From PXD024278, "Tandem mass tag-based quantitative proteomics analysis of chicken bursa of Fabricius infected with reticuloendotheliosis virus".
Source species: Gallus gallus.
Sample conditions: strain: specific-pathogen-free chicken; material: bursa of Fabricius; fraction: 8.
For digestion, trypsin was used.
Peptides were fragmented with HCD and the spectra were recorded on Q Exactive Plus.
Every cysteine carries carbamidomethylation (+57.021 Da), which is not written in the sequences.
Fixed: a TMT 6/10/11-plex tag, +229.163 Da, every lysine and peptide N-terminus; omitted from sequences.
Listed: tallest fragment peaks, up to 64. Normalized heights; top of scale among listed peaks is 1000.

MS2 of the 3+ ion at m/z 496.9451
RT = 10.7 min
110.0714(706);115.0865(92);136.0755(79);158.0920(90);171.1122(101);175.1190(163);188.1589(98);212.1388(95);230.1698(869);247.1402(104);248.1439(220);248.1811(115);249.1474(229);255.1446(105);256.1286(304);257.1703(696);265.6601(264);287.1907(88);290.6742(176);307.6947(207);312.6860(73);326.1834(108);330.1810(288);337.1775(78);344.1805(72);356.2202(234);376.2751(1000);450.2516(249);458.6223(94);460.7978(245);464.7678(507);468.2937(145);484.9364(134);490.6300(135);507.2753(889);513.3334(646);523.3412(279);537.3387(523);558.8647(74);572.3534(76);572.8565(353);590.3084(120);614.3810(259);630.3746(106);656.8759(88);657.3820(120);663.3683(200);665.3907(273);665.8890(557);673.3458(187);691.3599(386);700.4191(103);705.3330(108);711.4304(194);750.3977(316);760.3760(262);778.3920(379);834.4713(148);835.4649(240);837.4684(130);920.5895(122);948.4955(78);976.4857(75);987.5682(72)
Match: GYGPSSPTHK 99%
PTMs: only the fixed ones; Formula: C61[13C]8H107N15[15N]2O19; Matched intensity: 52%; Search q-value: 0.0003; From protein: Epidermal growth factor receptor kinase substrate 8-like protein 2 (EPS8L2, A0A8V0ZP51); Protein positions: 573-582; Organism: Gallus gallus; Observed mass: 1487.813 Da; Residues whose order the peaks leave open: P4-S5
Assignments: 110.0714 Imm-H | 136.0755 Imm-Y | 230.1698 whole tag | 257.1703 y2^2+ | 287.1907 b1 | 307.6947 y3^2+ | 356.2202 y4^2+ | 376.2751 y1 | 450.2516 b2 | 507.2753 b3 | 513.3334 y2 | 614.3810 y3 | 663.3683 a5 | 673.3458 b5-H2O | 691.3599 b5 | 711.4304 y4 | 750.3977 a6 | 760.3760 b6-H2O | 778.3920 b6 | 948.4955 a8 | 976.4857 b8